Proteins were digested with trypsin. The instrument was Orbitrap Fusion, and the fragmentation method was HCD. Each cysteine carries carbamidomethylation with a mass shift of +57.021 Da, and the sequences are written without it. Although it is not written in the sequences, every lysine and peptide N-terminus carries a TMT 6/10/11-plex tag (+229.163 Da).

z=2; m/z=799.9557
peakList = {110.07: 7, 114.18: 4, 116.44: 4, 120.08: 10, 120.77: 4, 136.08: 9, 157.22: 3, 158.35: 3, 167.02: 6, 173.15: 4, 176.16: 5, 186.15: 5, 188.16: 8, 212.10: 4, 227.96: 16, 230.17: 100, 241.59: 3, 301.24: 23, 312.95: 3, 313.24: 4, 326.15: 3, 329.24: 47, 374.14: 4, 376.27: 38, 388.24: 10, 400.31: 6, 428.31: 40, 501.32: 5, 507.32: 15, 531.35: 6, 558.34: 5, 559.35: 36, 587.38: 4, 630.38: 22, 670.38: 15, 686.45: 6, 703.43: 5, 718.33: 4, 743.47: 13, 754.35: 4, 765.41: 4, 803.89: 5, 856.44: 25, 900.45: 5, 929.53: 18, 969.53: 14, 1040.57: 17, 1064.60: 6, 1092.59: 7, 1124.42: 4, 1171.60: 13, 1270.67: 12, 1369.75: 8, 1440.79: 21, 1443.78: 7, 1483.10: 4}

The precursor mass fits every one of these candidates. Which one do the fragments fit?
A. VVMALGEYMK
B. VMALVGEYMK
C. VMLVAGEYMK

Answer A: VVMALGEYMK. Compare the matched b and y ions: 15 for A, 9 for B and 9 for C.

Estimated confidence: 0.99
Explained peaks:
y1	376.27
y2	507.32
y3	670.38
y5	856.44
y6	969.53
y7	1040.57
y8	1171.60
y9	1270.67
b1	329.24
b2	428.31
b3	559.35
b4	630.38
b5	743.47
b7	929.53
b8	1092.59
a1	301.24
a2	400.31
a3	531.35
a8	1064.60
imm Y	136.08
cleaved tag	230.17